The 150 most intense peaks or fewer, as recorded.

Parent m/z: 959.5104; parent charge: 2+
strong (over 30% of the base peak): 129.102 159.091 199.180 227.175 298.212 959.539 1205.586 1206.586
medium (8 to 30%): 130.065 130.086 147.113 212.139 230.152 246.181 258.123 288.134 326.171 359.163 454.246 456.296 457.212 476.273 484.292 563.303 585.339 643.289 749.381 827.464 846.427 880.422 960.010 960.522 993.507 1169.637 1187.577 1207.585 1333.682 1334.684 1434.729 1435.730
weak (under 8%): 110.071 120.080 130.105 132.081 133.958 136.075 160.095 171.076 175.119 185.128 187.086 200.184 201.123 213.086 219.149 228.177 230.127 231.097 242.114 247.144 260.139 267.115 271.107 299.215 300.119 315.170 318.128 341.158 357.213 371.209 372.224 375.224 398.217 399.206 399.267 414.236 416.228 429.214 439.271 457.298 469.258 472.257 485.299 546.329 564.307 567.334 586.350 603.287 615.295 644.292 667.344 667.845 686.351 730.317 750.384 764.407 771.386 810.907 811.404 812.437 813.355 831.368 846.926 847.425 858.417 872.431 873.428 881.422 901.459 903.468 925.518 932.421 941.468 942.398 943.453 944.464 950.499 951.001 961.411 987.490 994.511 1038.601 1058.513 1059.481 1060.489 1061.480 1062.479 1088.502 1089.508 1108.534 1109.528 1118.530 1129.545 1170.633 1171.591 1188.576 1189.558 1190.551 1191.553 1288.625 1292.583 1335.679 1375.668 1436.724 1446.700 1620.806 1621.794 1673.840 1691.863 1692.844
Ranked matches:
- LIAWTKPDIMWSTEVK (prob. 0.99)
Modified residues: none
Molecular formula: C90H140N20O24S
Calculated monoisotopic mass: 1917.0070 Da
Precursor mass error: -0.4 ppm
Taxon: Mus musculus
Measured neutral mass: 1917.006 Da
Stretches of unproven order: none
Assigned peaks: 147.113 -> y1 +K | 246.181 -> y2 +V | 375.224 -> y3 +E | 476.273 -> y4 +T | 563.303 -> y5 +S | 749.381 -> y6 +W | 880.422 -> y7 +M | 993.507 -> y8 +I | 1108.534 -> y9 +D | 1205.586 -> y10 +P | 1333.682 -> y11 +K | 667.344 -> y11^2 | 1434.729 -> y12 +T | 1620.806 -> y13 +W | 810.907 -> y13^2 | 846.427 -> y14^2 +A | 227.175 -> b2 +LI | 298.212 -> b3 +A | 484.292 -> b4 +W | 585.339 -> b5 +T | 925.518 -> b8 +KPD | 1038.601 -> b9 +I | 1169.637 -> b10 +M | 129.102 -> y1-18 | 130.086 -> y1-17 | 357.213 -> y3-18 | 1187.577 -> y10-18 | 1673.840 -> y14-18 | 567.334 -> b5-18 | 199.180 -> a2 | 456.296 -> a4 | 950.499 -> precursor-18^2 | 185.128 -> internal-IA | 212.139 -> internal-TK-18 | 213.086 -> internal-PD | 230.127 -> internal-AW-28 | 230.152 -> internal-TK | 231.097 -> internal-TE | 258.123 -> internal-AW | 260.139 -> internal-WT-28 | 288.134 -> internal-WT | 318.128 -> internal-MW | 326.171 -> internal-PDI | 371.209 -> internal-IAW | 398.217 -> internal-WTK-18 | 416.228 -> internal-WTK | 457.212 -> internal-PDIM | 472.257 -> internal-IAWT | 643.289 -> internal-PDIMW | 730.317 -> internal-PDIMWS | 159.091 -> imm. W | 130.105 -> y1-18 iso1 | 160.095 -> imm. W iso1 | 200.184 -> a2 iso1 | 228.177 -> b2 iso1 | 299.215 -> b3 iso1 | 457.298 -> a4 iso1 | 485.299 -> b4 iso1 | 564.307 -> y5 iso1 | 644.292 -> internal-PDIMW iso1 | 667.845 -> y11^2 iso1 | 750.384 -> y6 iso1 | 811.404 -> y13^2 iso1 | 846.926 -> y14^2 iso1 | 847.425 -> y14^2 iso2 | 881.422 -> y7 iso1 | 951.001 -> precursor-18^2 iso1 | 994.511 -> y8 iso1 | 1109.528 -> y9 iso1 | 1170.633 -> b10 iso1 | 1188.576 -> y10-18 iso1 | 1206.586 -> y10 iso1 | 1207.585 -> y10 iso2 | 1334.684 -> y11 iso1 | 1335.679 -> y11 iso2 | 1435.730 -> y12 iso1 | 1436.724 -> y12 iso2
Looks chimeric with: FVLSGANIMC(cam)PGLTSPGAK, 2+, precursor 960.49. Ions: 247.144 -> b2 | 372.224 -> y4 | 827.464 -> y9 | 987.490 -> y10 | 1118.530 -> y11

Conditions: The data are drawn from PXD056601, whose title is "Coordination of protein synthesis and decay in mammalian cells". Taxon: Mus musculus. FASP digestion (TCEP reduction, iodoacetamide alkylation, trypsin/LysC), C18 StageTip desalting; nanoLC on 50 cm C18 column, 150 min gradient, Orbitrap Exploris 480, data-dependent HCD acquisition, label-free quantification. The digesting enzyme was trypsin. Which instrument and fragmentation? Orbitrap Exploris 480 and HCD.